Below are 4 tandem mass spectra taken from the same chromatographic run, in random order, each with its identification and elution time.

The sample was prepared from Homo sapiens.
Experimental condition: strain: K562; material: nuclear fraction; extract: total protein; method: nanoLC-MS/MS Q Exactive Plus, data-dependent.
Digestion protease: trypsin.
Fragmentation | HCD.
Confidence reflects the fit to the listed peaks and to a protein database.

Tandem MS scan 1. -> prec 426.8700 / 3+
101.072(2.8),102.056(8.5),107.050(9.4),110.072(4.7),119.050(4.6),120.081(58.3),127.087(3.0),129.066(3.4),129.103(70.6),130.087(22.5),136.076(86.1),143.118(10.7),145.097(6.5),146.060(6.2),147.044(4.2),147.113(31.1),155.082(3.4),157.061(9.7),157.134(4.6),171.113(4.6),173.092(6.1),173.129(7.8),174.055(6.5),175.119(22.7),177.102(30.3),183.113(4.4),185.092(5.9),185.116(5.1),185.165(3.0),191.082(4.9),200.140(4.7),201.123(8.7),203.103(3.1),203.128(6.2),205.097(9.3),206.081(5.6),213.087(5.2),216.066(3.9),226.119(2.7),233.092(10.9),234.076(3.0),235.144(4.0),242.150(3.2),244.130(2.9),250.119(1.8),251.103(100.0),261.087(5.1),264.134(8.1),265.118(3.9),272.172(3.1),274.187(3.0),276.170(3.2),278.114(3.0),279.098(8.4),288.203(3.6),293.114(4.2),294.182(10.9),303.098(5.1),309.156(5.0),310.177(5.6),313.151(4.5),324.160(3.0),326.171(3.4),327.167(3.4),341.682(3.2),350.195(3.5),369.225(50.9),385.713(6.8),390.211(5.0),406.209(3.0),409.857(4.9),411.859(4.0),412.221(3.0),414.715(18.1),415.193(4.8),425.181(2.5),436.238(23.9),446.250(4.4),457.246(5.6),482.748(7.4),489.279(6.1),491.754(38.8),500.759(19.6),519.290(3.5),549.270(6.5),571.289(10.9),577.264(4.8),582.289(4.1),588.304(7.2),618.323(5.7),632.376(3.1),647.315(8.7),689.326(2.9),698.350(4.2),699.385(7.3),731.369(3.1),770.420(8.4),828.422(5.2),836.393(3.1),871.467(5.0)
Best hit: DYETAKNYFK
Reliability: 99%
Alternatives: none close
Annotation: y1 at 147.11 | y2 at 294.18 | y3 at 457.25 | y4 at 571.29 | y5 at 699.39 | y5++ at 350.20 | y6 at 770.42 | y6++ at 385.71 | y7 at 871.47 | y7++ at 436.24 | y8++ at 500.76 | y9++ at 582.29 | b2 at 279.10 | y1-H2O at 129.10 | y1-NH3 at 130.09 | y2-H2O at 276.17 | y5-NH3++ at 341.68 | y8-H2O++ at 491.75 | b2-H2O at 261.09 | a2 at 251.10 | internal-TA-CO at 145.10 | internal-TA-H2O at 155.08 | internal-TA at 173.09 | internal-AK at 200.14 | internal-NY-CO at 250.12 | internal-YE-CO at 265.12 | internal-NY at 278.11 | internal-YE at 293.11 | internal-KNY at 406.21 | internal-NYF at 425.18 | imm. E at 102.06 | imm. F at 120.08 | imm. Y at 136.08
Recorded at 43.7 min

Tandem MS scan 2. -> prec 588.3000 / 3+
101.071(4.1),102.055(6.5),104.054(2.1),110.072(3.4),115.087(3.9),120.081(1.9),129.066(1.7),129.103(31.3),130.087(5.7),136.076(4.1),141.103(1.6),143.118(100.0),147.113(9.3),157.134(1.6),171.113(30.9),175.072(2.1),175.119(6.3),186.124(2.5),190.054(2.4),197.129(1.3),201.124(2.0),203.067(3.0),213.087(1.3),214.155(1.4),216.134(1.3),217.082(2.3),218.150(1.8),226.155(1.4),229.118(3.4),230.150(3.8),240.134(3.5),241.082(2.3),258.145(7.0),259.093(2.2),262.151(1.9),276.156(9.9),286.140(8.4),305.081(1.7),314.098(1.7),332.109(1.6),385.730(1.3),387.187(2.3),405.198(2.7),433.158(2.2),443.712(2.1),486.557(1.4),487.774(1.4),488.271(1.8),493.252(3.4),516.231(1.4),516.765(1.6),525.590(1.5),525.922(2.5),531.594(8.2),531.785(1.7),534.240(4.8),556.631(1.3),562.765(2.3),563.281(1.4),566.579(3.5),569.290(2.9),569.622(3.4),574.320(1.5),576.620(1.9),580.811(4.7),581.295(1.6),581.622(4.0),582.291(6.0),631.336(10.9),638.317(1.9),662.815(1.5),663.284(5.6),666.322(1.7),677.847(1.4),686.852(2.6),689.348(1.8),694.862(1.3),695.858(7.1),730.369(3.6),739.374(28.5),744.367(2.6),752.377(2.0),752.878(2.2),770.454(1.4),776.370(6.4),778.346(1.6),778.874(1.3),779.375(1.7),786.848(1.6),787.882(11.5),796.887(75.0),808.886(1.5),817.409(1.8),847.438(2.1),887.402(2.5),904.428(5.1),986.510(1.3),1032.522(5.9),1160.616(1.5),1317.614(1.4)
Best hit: GLDSETKKQLEEEEK
Reliability: 90%
Alternatives: none close
Annotation: y1 at 147.11 | y2 at 276.16 | y3 at 405.20 | y4 at 534.24 | y5 at 663.28 | y6 at 776.37 | y7 at 904.43 | y8 at 1032.52 | y8++ at 516.77 | y9 at 1160.62 | y9++ at 580.81 | y10++ at 631.34 | y11++ at 695.86 | y12++ at 739.37 | y12+++ at 493.25 | y13++ at 796.89 | y13+++ at 531.59 | y14+++ at 569.29 | b2 at 171.11 | b3 at 286.14 | b13++ at 744.37 | b14++ at 808.89 | y1-H2O at 129.10 | y1-NH3 at 130.09 | y3-H2O at 387.19 | y4-H2O at 516.23 | y7-NH3 at 887.40 | y7-H2O++ at 443.71 | y11-H2O++ at 686.85 | y12-H2O++ at 730.37 | y13-H2O++ at 787.88 | a2 at 143.12 | a3 at 258.15 | parent-H2O+++ at 582.29 | internal-DS-CO at 175.07 | internal-LD-CO at 201.12 | internal-DS at 203.07 | internal-SE at 217.08 | internal-LD at 229.12 | internal-TK at 230.15 | internal-EE-H2O at 241.08 | internal-EE at 259.09 | internal-DSE-H2O at 314.10 | internal-DSE at 332.11 | internal-DSET at 433.16 | imm. Q at 101.07 | imm. E at 102.06 | y14+++ isotope at 569.62
Recorded at 25.1 min

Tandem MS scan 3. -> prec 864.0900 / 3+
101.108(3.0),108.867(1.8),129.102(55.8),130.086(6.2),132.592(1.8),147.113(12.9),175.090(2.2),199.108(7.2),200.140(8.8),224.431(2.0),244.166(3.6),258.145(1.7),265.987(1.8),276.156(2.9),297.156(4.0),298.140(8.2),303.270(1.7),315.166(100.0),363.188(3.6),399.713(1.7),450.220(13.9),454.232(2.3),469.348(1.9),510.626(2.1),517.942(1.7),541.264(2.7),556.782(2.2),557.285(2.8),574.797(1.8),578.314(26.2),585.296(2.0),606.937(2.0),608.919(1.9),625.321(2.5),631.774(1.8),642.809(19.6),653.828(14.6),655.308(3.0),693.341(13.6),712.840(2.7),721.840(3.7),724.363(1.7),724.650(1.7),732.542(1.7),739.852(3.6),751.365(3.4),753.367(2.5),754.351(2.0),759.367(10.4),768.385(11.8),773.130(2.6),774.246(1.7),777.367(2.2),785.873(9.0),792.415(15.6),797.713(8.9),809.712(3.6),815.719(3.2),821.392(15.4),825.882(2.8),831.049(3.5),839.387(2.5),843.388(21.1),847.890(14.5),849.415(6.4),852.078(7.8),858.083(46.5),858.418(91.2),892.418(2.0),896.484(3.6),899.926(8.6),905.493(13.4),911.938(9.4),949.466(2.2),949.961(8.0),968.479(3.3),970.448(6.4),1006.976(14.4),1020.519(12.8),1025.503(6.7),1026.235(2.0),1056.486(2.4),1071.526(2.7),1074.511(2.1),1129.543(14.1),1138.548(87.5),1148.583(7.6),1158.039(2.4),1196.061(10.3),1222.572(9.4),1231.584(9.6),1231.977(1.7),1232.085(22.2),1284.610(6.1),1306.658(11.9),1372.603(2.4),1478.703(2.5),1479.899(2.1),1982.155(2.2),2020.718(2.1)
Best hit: KADPENIKSEGDGTQDIVDKSSEK
Reliability: 99%
Alternatives: none close
Annotation: y1 at 147.11 | y2 at 276.16 | y3 at 363.19 | y4 at 450.22 | y5 at 578.31 | y6 at 693.34 | y7 at 792.42 | y8 at 905.49 | y9 at 1020.52 | y10 at 1148.58 | y10++ at 574.80 | y11++ at 625.32 | y12 at 1306.66 | y12++ at 653.83 | y14 at 1478.70 | y14++ at 739.85 | y16++ at 847.89 | y17++ at 911.94 | y18++ at 968.48 | y19++ at 1025.50 | y21++ at 1138.55 | y21+++ at 759.37 | y22++ at 1196.06 | y22+++ at 797.71 | y23++ at 1231.58 | y23+++ at 821.39 | b2 at 200.14 | b3 at 315.17 | b5 at 541.26 | b6 at 655.31 | b7 at 768.39 | b8 at 896.48 | b10++ at 556.78 | b11++ at 585.30 | b12 at 1284.61 | b12++ at 642.81 | b14++ at 721.84 | b15++ at 785.87 | b16++ at 843.39 | b17++ at 899.93 | b18++ at 949.47 | b19++ at 1006.98 | b23++ at 1222.57 | y1-H2O at 129.10 | y1-NH3 at 130.09 | y2-H2O at 258.15 | y16-NH3++ at 839.39 | y21-H2O++ at 1129.54 | b3-H2O at 297.16 | b3-NH3 at 298.14 | b7-NH3 at 751.37 | b14-H2O++ at 712.84 | b15-NH3++ at 777.37 | a1 at 101.11 | parent-H2O+++ at 858.08 | parent-NH3+++ at 858.42 | internal-PENI at 454.23 | b10++ isotope at 557.29 | y23++ isotope at 1232.09
Recorded at 25.3 min

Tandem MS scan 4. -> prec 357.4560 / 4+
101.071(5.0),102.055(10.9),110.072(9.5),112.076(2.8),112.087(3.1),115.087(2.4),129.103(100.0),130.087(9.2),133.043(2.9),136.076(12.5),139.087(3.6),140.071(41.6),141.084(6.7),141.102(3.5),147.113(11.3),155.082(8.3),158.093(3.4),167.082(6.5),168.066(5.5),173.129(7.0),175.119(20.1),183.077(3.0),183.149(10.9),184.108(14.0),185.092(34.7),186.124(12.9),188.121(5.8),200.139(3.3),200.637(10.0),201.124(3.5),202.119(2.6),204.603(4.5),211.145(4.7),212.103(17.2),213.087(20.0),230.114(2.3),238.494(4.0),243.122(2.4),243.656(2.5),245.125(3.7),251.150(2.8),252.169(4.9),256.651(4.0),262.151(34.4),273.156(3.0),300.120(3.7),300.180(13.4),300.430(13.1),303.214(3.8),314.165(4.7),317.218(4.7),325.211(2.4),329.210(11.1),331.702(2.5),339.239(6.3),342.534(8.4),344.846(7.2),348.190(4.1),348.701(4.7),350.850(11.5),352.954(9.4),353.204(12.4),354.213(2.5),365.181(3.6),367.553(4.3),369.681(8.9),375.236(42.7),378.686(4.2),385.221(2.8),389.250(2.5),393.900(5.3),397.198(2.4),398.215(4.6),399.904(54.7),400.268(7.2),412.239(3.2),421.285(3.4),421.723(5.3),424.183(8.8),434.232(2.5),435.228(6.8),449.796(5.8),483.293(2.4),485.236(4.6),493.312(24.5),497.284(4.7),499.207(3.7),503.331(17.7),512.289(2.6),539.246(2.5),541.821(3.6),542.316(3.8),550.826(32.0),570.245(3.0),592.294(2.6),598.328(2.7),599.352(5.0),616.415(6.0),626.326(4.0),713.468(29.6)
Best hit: QTPDSGKPLKISR
Reliability: 99%
Alternatives: none close
Annotation: y1 at 175.12 | y2 at 262.15 | y3 at 375.24 | y3++ at 188.12 | y4 at 503.33 | y4++ at 252.17 | y5 at 616.42 | y6 at 713.47 | y6+++ at 238.49 | y7++ at 421.29 | y8++ at 449.80 | y9++ at 493.31 | y9+++ at 329.21 | y10++ at 550.83 | y10+++ at 367.55 | y11++ at 599.35 | y11+++ at 399.90 | y11++++ at 300.18 | b2 at 230.11 | y1-NH3 at 158.09 | y2-NH3 at 245.13 | y4-NH3++ at 243.66 | y10-H2O++ at 541.82 | y10-NH3++ at 542.32 | b2-H2O at 212.10 | b2-NH3 at 213.09 | b4-H2O at 424.18 | b8-H2O++ at 397.20 | a1 at 101.07 | a2 at 202.12 | parent-H2O++++ at 352.95 | internal-IS-CO at 173.13 | internal-PL-CO at 183.15 | internal-GK at 186.12 | internal-IS at 201.12 | internal-PL at 211.15 | internal-SGK at 273.16 | internal-PDS at 300.12 | internal-KPL at 339.24 | internal-PDSGK at 485.24 | imm. R-NH3 at 112.09 | y11++++ isotope at 300.43 | parent-H2O++++ isotope at 353.20
Recorded at 21.6 min